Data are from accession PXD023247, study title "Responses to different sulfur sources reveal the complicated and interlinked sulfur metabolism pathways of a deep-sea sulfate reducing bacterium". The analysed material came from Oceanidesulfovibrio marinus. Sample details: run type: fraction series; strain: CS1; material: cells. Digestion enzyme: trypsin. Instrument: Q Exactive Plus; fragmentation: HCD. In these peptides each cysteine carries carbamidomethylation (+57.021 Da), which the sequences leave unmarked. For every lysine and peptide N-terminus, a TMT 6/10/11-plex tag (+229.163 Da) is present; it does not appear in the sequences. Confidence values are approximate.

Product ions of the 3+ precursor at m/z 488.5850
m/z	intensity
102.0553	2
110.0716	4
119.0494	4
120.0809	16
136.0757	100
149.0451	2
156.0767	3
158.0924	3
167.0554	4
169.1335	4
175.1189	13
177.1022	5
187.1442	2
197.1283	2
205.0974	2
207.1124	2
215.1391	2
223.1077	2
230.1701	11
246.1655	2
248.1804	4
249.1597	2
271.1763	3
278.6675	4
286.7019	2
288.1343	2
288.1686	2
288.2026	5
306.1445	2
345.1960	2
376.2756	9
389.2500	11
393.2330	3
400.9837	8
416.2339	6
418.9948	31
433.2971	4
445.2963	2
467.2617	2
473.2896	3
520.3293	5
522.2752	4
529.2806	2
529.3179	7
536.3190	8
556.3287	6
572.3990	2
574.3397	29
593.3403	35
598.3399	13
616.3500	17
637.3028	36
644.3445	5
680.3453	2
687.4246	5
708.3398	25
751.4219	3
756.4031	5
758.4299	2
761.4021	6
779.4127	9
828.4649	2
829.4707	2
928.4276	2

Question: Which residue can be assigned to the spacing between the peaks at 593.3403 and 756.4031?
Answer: It works out to 163.0628, which fits tyrosine (Y) (residue mass 163.0633).

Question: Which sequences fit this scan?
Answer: YEDAYGFTLR 99%

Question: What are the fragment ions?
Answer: 175.1189: y1 | 288.2026: y2 | 389.2500: y3 | 536.3190: y4 | 593.3403: y5 | 756.4031: y6 | 393.2330: b1 | 522.2752: b2 | 637.3028: b3 | 708.3398: b4 | 928.4276: b6 | 158.0924: y1-NH3 | 271.1763: y2-NH3 | 288.1686: y5-H2O^2+ | 680.3453: a4 | 177.1022: int GF-CO | 187.1442: int TL-CO | 197.1283: int TL-H2O | 205.0974: int GF | 215.1391: int TL | 288.1343: int GFT-H2O | 306.1445: int GFT | 102.0553: immonium E | 120.0809: immonium F | 136.0757: immonium Y | 230.1701: tag ion
Further peaks fit a co-eluting peptide: EAVDIALSGK (3+, m/z 487.63): 376.2756: y1 | 433.2971: y2 | 520.3293: y3 | 529.3179: b3 | 644.3445: b4 | 828.4649: b6